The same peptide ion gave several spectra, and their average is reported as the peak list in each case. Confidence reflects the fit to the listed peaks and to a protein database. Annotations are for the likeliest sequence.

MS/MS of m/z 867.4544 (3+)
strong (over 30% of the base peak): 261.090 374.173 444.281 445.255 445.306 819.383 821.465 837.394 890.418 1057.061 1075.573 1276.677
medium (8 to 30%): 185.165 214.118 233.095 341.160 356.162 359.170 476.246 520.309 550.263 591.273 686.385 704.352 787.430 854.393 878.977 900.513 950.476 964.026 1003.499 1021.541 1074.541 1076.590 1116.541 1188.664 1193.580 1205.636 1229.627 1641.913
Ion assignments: 233.10 (a2); 261.09 (b2); 356.16 (b3-18); 374.17 (b3); 520.31 (y5)
ID: EMLIADGIDPN[+0.9840]ELLNSLAAVKSGTK - 0.35 or EMLIADGIDPNELLN[+0.9840]SLAAVKSGTK - 0.25
Same sequence; the site is what is uncertain.

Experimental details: Sampled organism(s): Escherichia coli. The technique used to fragment the peptides was HCD.